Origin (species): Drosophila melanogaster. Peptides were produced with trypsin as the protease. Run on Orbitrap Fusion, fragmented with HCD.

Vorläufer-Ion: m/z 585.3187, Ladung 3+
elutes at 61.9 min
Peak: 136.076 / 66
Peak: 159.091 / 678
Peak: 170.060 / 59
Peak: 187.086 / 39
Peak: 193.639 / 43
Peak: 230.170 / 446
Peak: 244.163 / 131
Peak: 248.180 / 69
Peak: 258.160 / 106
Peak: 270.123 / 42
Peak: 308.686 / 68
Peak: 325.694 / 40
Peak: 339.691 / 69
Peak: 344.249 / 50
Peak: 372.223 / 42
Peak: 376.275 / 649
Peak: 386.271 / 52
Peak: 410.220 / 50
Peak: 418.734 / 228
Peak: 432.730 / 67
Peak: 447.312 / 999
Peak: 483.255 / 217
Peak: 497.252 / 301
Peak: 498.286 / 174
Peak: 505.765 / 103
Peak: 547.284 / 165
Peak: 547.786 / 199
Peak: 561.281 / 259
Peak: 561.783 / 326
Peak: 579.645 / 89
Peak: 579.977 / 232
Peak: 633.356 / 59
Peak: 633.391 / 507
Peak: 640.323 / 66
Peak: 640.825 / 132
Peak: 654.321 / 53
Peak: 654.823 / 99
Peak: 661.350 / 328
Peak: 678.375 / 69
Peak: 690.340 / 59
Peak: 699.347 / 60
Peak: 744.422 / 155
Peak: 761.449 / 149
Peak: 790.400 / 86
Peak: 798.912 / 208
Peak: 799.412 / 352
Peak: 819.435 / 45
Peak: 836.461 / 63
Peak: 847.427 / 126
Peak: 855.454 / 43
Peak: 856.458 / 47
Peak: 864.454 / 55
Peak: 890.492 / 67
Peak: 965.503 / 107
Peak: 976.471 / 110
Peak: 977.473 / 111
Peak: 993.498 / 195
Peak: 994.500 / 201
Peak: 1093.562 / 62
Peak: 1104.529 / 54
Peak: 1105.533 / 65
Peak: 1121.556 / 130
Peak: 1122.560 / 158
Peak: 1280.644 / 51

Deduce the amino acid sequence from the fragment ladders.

For precursor m/z 585.3187 and charge 3+: neutral mass 1752.934 Da.

y-ion ladder, read starting at the C-terminus, from H2O plus a proton (19.018):
y1 376.275: +357.257 = K(+229.16)
y2 447.312: +71.037 = A
y3 633.391: +186.079 = W
y4 761.449: +128.058 = Q
y5 890.492: +129.043 = E
Beyond the last y ion, up to the whole peptide (MH+): 863.45 = an unassigned stretch

For the b series, read from the N-terminus and start from a proton (1.007):
b1 386.271: +385.264 = R with the terminal +229.16
b3 678.375: +292.104 = a gap that may be E + Y (this step gives no order)
b4 864.454: +186.079 = W
b5 993.498: +129.044 = E
b6 1121.556: +128.058 = Q
What remains between the final b ion and the whole peptide (MH+, less water)? 614.37 = an unassigned stretch

Reading, N- to C-terminus: [TMT6plex]-R{292.104}WEQWAK[TMT6plex] (unresolved stretches are given as masses).

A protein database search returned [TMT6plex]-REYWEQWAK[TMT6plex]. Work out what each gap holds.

- EY: calculated 292.106, observed 292.104
Whole peptide: calculated 1752.935 Da, measured 1752.934.

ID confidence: 99%
Annotation:
| m/z | ion |
|---|---|
| 376.275 | y1 |
| 447.312 | y2 |
| 633.391 | y3 |
| 761.449 | y4 |
| 890.492 | y5 |
| 386.271 | b1 |
| 193.639 | b1^2 |
| 258.160 | b2^2 |
| 678.375 | b3 |
| 339.691 | b3^2 |
| 864.454 | b4 |
| 432.730 | b4^2 |
| 993.498 | b5 |
| 497.252 | b5^2 |
| 1121.556 | b6 |
| 561.281 | b6^2 |
| 654.321 | b7^2 |
| 308.686 | y3-NH3^2 |
| 744.422 | y4-NH3 |
| 498.286 | b2-NH3 |
| 661.350 | b3-NH3 |
| 847.427 | b4-NH3 |
| 976.471 | b5-NH3 |
| 1104.529 | b6-NH3 |
| 836.461 | a4 |
| 965.503 | a5 |
| 1093.562 | a6 |
| 579.645 | precursor-NH3^3 |
| 136.076 | immonium Y |
| 159.091 | immonium W |
| 230.170 | tag ion |
| 561.783 | b6^2 isotope |
| 977.473 | b5-NH3 isotope |
| 994.500 | b5 isotope |
| 1105.533 | b6-NH3 isotope |
| 1122.560 | b6 isotope |